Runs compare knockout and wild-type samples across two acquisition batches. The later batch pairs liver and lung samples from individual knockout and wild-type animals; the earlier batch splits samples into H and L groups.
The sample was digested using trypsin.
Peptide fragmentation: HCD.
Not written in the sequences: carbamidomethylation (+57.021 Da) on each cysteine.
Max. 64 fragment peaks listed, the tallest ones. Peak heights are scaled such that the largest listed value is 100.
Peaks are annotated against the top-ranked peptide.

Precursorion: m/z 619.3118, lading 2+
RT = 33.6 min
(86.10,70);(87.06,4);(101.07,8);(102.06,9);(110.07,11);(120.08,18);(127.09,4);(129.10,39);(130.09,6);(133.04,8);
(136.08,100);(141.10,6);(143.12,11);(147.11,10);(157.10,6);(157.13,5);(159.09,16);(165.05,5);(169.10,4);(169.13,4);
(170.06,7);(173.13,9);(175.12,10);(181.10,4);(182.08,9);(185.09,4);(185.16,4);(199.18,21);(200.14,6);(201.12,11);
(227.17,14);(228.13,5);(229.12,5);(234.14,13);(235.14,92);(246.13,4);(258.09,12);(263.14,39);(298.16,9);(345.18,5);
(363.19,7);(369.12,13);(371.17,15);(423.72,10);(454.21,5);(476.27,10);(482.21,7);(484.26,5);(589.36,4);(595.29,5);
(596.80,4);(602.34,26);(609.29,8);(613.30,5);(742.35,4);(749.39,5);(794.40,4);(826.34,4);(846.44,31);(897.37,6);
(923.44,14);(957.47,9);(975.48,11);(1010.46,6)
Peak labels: L/I immonium (86.10) | E immonium (102.06) | y1-H2O (129.10) | y1-NH3 (130.09) | C(cam) immonium (133.04) | Y immonium (136.08) | y1 (147.11) | int II-CO (199.18) | int VE-CO (201.12) | int II (227.17) | int VE (229.12) | y2 (234.14) | a2 (235.14) | int PC (258.09) | b2 (263.14) | y3-H2O (345.18) | y3 (363.19) | int PCI (371.17) | y7^2 (423.72) | y4 (476.27) | int PCII (484.26) | y5 (589.36) | int PCIIE (613.30) | y6 (749.39) | y7 (846.44) | y8-H2O (957.47) | y8 (975.48)
Hits: {"YVEPCIIESK": "near certain, 99%"}
Mods: only the fixed ones
Molecular formula: C55H88N12O18S
Mass error: +2.4 ppm
Matched intensity: 67%
Backbone bonds with an ion: 8 of 9
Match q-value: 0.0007
Specificity: one end was not made by the enzyme
Stretches of unproven order: Y1-V2